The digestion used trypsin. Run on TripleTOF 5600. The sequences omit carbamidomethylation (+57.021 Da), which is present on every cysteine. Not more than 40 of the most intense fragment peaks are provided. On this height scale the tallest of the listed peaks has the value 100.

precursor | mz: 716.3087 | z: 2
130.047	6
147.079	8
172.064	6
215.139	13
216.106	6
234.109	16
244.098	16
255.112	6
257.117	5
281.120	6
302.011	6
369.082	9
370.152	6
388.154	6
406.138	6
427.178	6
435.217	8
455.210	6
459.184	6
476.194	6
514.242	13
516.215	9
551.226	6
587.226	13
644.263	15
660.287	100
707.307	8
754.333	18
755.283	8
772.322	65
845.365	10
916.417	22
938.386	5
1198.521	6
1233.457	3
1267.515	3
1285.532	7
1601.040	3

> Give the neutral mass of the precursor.
A neutral mass of 1430.603 Da follows from (m/z − 1.00728) × 2.

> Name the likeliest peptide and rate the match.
{"DGAGSQAGQPSNQSQ": "99%"}

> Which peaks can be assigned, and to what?
y1 (147.079); y2 (234.109); y6 (660.287); y8 (845.365); y9 (916.417); b5 (388.154); b6 (516.215); b8 (644.263); b9 (772.322); b13 (1198.521); b14 (1285.532); y4-NH3 (459.184); b9-NH3 (755.283); b11-H2O (938.386); b14-H2O (1267.515); parent-H2O 2+ (707.307)

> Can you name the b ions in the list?
b5, b6, b8, b9, b13 and b14.

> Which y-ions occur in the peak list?
y1, y2, y6, y8 and y9.

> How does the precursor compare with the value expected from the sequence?
The mass error is +0.4 ppm, as the calculated m/z is 716.3084.